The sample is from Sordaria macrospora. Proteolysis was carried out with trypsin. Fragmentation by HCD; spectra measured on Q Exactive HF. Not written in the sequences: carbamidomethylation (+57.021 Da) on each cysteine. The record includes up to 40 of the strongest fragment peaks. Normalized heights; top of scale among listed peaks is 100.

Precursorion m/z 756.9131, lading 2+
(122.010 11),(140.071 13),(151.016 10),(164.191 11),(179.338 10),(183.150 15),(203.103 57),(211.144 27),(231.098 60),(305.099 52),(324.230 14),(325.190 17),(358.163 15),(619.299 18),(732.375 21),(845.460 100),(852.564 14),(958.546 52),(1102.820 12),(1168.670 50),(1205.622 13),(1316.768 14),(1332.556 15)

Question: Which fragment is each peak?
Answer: internal PL-CO = 183.150, a2 = 203.103, internal PL = 211.144, b2 = 231.098, internal PLI = 324.230, internal NPL = 325.190, internal IDE = 358.163, y5 = 619.299, y6 = 732.375, y7 = 845.460, y8 = 958.546, y10 = 1168.670

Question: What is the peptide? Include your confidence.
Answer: TENPLILIDEIDK
Posterior probability: 99%

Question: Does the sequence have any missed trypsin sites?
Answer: Count: 0.